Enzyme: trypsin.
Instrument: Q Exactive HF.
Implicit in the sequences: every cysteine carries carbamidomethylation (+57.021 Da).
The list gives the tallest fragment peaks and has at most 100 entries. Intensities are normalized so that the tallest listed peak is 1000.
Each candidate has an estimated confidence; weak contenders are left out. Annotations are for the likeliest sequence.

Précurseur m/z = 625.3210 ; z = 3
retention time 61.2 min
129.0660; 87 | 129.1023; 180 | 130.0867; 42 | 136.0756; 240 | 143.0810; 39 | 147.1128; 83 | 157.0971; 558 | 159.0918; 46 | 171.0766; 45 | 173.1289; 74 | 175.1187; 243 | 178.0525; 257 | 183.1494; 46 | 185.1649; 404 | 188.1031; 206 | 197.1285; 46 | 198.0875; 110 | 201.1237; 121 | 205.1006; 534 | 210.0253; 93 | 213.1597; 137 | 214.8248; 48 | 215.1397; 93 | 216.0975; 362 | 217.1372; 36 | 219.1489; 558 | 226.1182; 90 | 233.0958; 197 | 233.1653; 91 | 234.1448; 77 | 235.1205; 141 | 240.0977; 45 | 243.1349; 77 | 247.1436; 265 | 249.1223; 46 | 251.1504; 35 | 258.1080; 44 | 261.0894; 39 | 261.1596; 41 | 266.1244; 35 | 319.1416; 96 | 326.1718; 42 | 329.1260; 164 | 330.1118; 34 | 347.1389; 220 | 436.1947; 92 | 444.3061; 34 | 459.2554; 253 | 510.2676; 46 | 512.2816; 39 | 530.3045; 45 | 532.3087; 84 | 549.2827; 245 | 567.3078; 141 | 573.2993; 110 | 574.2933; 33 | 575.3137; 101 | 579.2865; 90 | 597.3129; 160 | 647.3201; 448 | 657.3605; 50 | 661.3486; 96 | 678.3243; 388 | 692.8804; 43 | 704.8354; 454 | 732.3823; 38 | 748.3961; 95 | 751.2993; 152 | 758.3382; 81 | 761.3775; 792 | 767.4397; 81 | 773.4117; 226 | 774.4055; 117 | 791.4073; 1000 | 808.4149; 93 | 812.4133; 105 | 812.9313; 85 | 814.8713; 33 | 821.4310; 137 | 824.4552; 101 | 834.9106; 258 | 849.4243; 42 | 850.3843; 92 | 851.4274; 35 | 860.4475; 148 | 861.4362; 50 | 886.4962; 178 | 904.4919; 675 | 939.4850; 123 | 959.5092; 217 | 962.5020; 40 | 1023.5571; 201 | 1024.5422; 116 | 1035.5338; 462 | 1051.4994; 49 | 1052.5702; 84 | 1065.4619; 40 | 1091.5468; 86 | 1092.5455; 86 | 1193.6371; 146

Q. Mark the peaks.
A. 147.1128 (y1); 234.1448 (y2); 459.2554 (y4); 573.2993 (y5); 773.4117 (y7); 886.4962 (y8); 1023.5571 (y9); 512.2816 (y9²⁺); 692.8804 (y12²⁺); 821.4310 (y14²⁺); 233.0958 (b2); 129.1023 (y1-H2O); 130.0867 (y1-NH3); 748.3961 (y13-NH3²⁺); 205.1006 (a2)

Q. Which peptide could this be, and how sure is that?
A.
1. TMEQFTIHLTVNPQSK	0.99
Likely interfering peptide: NTMILEICTR, 2+, precursor 625.82. Ions: 175.1187 (y1); 216.0975 (b2); 347.1389 (b3); 436.1947 (y3); 549.2827 (y4); 678.3243 (y5); 791.4073 (y6); 904.4919 (y7); 1035.5338 (y8)